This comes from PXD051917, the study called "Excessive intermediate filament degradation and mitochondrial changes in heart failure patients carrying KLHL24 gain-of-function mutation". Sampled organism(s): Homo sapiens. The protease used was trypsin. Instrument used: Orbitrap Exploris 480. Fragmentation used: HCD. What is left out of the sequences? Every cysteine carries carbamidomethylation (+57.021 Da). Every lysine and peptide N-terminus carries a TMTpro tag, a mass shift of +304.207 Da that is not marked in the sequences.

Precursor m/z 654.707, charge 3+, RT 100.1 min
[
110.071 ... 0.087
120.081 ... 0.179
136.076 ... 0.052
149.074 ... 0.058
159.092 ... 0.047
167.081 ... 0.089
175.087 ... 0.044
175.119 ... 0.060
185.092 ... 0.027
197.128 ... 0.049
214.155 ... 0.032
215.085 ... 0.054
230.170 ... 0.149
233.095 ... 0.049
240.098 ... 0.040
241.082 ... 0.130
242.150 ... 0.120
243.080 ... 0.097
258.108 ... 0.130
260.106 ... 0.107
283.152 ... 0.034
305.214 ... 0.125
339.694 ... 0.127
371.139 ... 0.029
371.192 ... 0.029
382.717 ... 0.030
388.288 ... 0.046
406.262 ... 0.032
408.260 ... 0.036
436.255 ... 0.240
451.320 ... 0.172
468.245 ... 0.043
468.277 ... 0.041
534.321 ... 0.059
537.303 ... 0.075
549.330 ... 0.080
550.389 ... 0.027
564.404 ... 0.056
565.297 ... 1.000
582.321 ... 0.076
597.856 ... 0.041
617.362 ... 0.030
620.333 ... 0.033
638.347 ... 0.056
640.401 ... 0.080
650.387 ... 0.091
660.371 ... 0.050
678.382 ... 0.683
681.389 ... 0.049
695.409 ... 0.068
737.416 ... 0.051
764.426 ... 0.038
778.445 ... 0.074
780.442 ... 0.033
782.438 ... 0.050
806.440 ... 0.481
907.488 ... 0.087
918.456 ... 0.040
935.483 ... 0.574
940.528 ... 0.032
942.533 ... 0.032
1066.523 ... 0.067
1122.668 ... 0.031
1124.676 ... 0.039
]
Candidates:
- TQFTVSTLDDVK - 0.90
Calculated monoisotopic mass: 1961.0967 Da; Bond coverage: 7 of 11; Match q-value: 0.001; Protein match: S phase cyclin A-associated protein in the endoplasmic reticulum (SCAPER, Q9BY12); Species: Homo sapiens; Precursor neutral mass: 1961.099 Da
Explained peaks:
immonium F	120.081
y(1)	451.320
cleaved tag	305.214
b(2)	534.321
b(4)	782.438
b(3)	681.389
b(4)-H2O	764.426
y(4)	780.442
b(1)	406.262
y(2)	550.389